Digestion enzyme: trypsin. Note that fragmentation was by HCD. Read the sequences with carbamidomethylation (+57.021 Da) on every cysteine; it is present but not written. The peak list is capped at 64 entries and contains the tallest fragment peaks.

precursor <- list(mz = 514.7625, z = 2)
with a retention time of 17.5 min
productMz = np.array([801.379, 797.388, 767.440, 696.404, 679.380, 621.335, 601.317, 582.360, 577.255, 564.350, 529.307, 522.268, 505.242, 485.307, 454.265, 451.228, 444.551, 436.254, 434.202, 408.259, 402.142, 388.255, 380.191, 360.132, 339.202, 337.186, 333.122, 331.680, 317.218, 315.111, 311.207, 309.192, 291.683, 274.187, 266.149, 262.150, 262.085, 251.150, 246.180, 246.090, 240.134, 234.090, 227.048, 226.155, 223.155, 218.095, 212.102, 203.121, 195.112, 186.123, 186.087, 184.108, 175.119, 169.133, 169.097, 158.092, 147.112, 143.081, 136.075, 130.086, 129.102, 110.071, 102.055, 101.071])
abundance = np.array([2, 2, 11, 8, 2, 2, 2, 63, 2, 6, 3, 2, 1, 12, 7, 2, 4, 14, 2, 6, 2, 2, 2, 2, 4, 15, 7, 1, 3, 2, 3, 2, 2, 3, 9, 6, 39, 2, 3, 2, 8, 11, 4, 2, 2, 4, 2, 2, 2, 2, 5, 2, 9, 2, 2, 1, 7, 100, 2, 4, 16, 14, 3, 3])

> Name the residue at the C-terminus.
Lysine, written K.

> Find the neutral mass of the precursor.
1027.510 Da, obtained as 2 × (m/z − 1.00728).

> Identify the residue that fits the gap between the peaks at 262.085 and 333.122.
The gap comes to 71.037. The residue that fits is alanine (A), residue mass 71.037.

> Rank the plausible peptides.
(+43.01)-SMANPPAAVK (near certain, 99%)

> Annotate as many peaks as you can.
582.360,y6
262.085,b2
129.102,y1-H2O
337.186,int PPAA
436.254,int PPAAV
485.307,y5
767.440,y8
234.090,a2
266.149,int PPA
696.404,y7
240.134,int PAA
147.112,y1
333.122,b3
339.202,int PAAV
130.086,y1-NH3
317.218,y3
246.180,y2
388.255,y4
380.191,int ANPP
291.683,y6²⁺
315.111,b3-H2O
679.380,y7-NH3